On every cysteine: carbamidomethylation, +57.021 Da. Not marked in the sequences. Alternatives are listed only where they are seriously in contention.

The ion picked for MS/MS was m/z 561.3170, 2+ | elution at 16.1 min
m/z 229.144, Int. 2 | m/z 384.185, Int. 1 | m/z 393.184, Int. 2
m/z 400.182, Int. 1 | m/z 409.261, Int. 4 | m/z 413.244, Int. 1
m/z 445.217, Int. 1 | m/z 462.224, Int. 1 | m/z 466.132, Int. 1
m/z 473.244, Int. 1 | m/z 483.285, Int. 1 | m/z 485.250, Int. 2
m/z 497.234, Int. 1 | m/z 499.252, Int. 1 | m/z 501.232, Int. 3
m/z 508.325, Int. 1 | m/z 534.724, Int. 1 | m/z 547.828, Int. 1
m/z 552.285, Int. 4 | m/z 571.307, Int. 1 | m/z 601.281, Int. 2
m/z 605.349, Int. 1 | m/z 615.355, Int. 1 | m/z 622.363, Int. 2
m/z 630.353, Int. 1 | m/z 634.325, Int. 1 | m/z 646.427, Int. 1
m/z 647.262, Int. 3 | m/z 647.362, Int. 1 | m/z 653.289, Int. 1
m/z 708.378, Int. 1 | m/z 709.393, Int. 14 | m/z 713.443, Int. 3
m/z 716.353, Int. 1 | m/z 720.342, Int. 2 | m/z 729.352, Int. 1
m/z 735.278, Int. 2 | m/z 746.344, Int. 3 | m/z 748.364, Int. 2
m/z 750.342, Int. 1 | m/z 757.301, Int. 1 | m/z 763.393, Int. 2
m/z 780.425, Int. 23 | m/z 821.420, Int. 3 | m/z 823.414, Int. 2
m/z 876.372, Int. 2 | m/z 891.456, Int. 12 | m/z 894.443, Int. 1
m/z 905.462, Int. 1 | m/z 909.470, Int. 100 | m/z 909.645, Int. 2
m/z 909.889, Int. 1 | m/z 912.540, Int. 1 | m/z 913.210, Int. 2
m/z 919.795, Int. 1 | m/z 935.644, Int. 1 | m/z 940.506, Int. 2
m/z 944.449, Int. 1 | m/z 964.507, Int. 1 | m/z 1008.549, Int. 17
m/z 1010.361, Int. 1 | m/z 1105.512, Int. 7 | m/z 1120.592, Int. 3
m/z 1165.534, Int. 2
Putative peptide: LVEASNVYVK (0.99)
Modifications: none
Chemical formula: C51H84N12O16
Theoretical neutral mass: 1120.6128 Da
Precursor mass error: +5.9 ppm
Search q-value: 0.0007
Stretches of unproven order: V7-K10
Identified fragments:
413.244  b4
508.325  y4
622.363  y5
709.393  y6
763.393  y7-NH3
780.425  y7
891.456  y8-H2O
909.470  y8
1008.549  y9

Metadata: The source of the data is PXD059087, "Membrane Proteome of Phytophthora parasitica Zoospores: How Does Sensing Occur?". The sample analysed here came from Phytophthora nicotianae. Protease: trypsin. Instrument = timsTOF Pro.